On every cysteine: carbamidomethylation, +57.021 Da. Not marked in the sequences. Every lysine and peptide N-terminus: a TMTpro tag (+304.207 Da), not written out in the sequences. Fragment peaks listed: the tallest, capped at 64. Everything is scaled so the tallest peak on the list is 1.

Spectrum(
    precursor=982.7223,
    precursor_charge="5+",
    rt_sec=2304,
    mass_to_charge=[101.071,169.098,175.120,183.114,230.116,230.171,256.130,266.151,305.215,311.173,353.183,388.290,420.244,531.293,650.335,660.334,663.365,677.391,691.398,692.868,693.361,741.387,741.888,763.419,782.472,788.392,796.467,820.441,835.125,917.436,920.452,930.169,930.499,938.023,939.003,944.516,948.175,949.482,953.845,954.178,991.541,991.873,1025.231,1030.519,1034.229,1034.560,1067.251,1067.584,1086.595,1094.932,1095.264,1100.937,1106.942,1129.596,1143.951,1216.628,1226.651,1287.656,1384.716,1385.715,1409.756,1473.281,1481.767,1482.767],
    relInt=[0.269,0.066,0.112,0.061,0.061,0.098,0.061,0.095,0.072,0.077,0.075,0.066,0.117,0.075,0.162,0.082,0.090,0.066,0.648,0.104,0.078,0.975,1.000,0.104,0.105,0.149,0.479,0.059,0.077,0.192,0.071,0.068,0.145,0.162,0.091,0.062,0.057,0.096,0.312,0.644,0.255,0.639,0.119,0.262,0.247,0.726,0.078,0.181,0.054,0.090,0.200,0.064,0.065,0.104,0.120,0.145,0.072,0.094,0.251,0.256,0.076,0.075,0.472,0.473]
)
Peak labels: 175.12 -> y1 +R, 531.29 -> y4 +QVE, 266.15 -> y4²⁺, 660.33 -> y5 +E, 788.39 -> y6 +Q, 917.44 -> y7 +E, 1030.52 -> y8 +L, 1129.60 -> y9 +V, 1216.63 -> y10 +S, 1287.66 -> y11 +A, 1384.72 -> y12 +P, 692.87 -> y12²⁺, 1481.77 -> y13 +P, 741.39 -> y13²⁺, 1482.77 -> y27²⁺, 420.24 -> b1 +D, 650.34 -> b3 +TE, 763.42 -> b4 +L, 820.44 -> b5 +G, 949.48 -> b6 +E, 691.40 -> b7²⁺ +K, 796.47 -> b9²⁺ +PL, 938.02 -> b12²⁺ +PAD, 835.13 -> b18³⁺, 930.17 -> b21³⁺ +PST, 953.85 -> b22³⁺ +A, 991.54 -> b23³⁺ +I, 1034.23 -> b24³⁺ +Q, 1067.25 -> b25³⁺ +V, 1100.94 -> b26³⁺ +T, 1385.72 -> b21-H2O²⁺, 169.10 -> int PA, 230.12 -> int TQ, 256.13 -> int PAS, 353.18 -> int PPAS, 101.07 -> Imm-Q, 305.22 -> tag ion, 741.89 -> y13²⁺+i, 930.50 -> b21³⁺+i, 954.18 -> b22³⁺+i, 991.87 -> b23³⁺+i, 1034.56 -> b24³⁺+i, 1067.58 -> b25³⁺+i
Sequences that fit:
1) DTELGEKPLPADASEQGRPSTAIQVTQPPASVLEQEQVER [0.99]
PTMs: only the fixed ones | Calculated monoisotopic mass: 4908.5602 Da | Explained intensity: 86% | Backbone bonds with an ion: 27 of 39 | Protein match: Microtubule-associated protein 1A (Map1a, Q9QYR6) | Location: 551-590

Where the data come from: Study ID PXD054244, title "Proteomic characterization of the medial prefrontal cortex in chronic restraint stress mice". Taxonomy: Mus musculus. Sample details: material: medial prefrontal cortex. Digested with trypsin. Spectra were acquired on Orbitrap Fusion Lumos.